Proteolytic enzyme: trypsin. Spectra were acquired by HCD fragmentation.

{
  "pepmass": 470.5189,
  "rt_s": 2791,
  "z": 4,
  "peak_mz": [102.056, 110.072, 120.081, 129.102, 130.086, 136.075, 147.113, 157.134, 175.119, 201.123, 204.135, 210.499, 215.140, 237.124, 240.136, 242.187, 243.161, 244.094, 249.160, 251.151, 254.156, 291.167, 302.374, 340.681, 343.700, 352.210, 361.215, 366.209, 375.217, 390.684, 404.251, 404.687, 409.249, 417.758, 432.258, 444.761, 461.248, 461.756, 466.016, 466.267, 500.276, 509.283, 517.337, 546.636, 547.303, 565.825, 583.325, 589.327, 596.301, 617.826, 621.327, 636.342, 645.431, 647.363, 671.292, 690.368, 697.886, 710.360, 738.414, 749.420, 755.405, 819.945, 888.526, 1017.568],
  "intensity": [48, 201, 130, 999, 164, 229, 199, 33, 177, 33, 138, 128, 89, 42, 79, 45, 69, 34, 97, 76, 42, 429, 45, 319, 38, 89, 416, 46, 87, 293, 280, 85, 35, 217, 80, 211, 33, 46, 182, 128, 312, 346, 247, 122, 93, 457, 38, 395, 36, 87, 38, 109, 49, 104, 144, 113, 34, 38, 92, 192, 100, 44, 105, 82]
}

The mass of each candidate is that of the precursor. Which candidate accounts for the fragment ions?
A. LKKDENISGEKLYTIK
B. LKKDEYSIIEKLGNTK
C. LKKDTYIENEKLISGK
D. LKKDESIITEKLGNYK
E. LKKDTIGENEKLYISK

C, peptide LKKDTYIENEKLISGK. Matching the b and y ions to the spectrum gives 7 for A, 7 for B, 22 for C, 7 for D and 9 for E.

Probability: 99%
Annotated peaks:
102.056: immonium E
129.102: y1-H2O+
130.086: y1-NH3+
136.075: immonium Y
147.113: y1+
201.123: internal IS
204.135: y2+
242.187: b2+
243.161: b4++
244.094: internal EN
291.167: y3+
366.209: b6-H2O++
375.217: b6++
404.251: y4+
444.761: y8++
466.016: p-H2O++++
466.267: p-NH3++++
500.276: y9-H2O++
509.283: y9++
517.337: y5+
546.636: y14+++
565.825: y10++
589.327: y15+++
617.826: b10++
645.431: y6+
647.363: y11++
697.886: y12++
738.414: b12++
749.420: b6+
755.405: y13++
888.526: y8+
1017.568: y9+